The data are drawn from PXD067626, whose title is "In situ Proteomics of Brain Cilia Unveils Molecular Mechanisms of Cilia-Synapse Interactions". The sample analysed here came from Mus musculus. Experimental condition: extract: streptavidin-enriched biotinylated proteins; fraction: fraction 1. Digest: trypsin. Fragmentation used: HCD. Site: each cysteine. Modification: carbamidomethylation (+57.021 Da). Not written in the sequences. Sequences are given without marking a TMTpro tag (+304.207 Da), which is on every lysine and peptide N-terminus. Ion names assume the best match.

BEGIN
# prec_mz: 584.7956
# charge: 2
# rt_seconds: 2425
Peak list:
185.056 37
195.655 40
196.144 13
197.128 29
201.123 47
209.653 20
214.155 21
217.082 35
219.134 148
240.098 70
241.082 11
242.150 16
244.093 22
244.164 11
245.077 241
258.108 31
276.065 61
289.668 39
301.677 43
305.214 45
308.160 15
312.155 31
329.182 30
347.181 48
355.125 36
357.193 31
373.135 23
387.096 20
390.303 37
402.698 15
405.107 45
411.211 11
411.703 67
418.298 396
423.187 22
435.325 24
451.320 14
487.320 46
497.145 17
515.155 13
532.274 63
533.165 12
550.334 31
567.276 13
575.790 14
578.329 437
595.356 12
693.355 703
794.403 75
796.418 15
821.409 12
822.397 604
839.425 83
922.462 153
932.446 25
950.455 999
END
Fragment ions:
mz,ion
219.134,y2
418.298,b1
578.329,b2
693.355,b3
822.397,b4
950.455,b5
201.123,y2-H2O
329.182,y3-H2O
932.446,b5-H2O
390.303,a1
550.334,a2
794.403,a4
922.462,a5
575.790,precursor-H2O^2
214.155,int QL-CO
217.082,int DE-CO
240.098,int EQ-H2O
242.150,int QL
245.077,int DE
258.108,int EQ
276.065,int CD
355.125,int DEQ-H2O
373.135,int DEQ
387.096,int CDE-H2O
405.107,int CDE
533.165,int CDEQ
305.214,cleaved tag
Call: LCDEQLS
Assignment confidence: probable, 95%
Formula: C42[13C]7H82N10[15N]2O18S | Theoretical neutral mass: 1167.5766 Da | Mass error: +0.0 ppm | Bonds covered: 5 of 6 | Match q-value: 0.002 | Species: Mus musculus | Precursor neutral mass: 1167.577 Da | Peptide ends: one end was not made by the enzyme